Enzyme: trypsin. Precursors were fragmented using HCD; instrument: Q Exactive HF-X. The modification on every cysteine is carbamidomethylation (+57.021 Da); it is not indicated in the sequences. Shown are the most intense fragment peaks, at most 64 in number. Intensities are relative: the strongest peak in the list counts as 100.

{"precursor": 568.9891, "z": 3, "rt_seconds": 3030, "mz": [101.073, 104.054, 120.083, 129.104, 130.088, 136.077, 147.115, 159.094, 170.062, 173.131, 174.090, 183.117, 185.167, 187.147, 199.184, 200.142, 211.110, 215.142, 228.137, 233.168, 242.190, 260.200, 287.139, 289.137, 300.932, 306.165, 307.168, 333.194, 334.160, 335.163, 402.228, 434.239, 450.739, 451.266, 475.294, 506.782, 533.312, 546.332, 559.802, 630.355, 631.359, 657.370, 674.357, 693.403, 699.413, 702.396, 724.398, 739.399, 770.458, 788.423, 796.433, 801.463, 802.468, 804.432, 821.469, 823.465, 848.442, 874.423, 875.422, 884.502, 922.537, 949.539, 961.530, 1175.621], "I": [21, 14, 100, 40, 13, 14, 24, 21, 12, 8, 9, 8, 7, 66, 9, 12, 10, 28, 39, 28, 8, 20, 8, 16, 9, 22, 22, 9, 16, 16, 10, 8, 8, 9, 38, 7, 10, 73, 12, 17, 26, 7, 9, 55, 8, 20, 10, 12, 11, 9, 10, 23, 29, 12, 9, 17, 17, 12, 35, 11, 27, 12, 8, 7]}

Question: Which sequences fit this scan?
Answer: INLKETANQFASQLK
Posterior probability: 0.99

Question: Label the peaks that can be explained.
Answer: 101.073 is immonium Q, 120.083 is immonium F, 129.104 is y1-18, 130.088 is y1-17, 147.115 is y1, 200.142 is a2, 211.110 is b2-17, 228.137 is b2, 242.190 is y2-18, 260.200 is y2, 287.139 is int(TAN), 402.228 is y7-18^2+, 434.239 is b8-17^2+, 475.294 is y4, 506.782 is b9^2+, 546.332 is y5, 674.357 is y12-17^2+, 693.403 is y6, 699.413 is b6, 770.458 is b7, 796.433 is y14^2+, 804.432 is y7-17, 821.469 is y7, 884.502 is b8